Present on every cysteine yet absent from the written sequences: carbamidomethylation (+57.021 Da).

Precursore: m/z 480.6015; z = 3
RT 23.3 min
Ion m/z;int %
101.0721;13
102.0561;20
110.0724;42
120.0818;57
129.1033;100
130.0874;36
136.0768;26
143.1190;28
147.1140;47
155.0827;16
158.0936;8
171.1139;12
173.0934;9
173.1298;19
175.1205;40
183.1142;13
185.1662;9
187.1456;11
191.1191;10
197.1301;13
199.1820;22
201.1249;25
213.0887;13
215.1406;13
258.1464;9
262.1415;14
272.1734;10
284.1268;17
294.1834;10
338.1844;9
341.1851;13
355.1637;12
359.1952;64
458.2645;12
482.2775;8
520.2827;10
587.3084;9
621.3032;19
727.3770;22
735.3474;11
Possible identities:
  VTKPGEAGIEVPDK [90%]
Monoisotopic mass: 1438.7668 Da; Error: +11.0 ppm; Bond coverage: 6 of 13; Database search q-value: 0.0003; Protein: Periaxin (Prx, Q63425); Species: Rattus norvegicus; Stretches of unproven order: V1-T2, K3-I9
Peaks accounted for: y1+ at 147.11 | y2+ at 262.14 | y3+ at 359.20 | y4+ at 458.26 | y5+ at 587.31 | b2+ at 201.12 | y1-H2O+ at 129.10 | y1-NH3+ at 130.09 | y3-H2O+ at 341.19 | b2-H2O+ at 183.11 | a2+ at 173.13 | PGE internal at 284.13 | PGEA internal at 355.16 | imm. E at 102.06

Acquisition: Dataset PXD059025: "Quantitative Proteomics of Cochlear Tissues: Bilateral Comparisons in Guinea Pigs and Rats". Species in the dataset: Rattus norvegicus and Cavia porcellus. Conditions of this sample: run type: fraction series; material: cochlea (whole tissue); health: healthy; extract: SDS-PAGE in-gel trypsin digest; fraction: gel slice 2. Protease: trypsin. Instrument used: Q Exactive. Fragmentation used: HCD.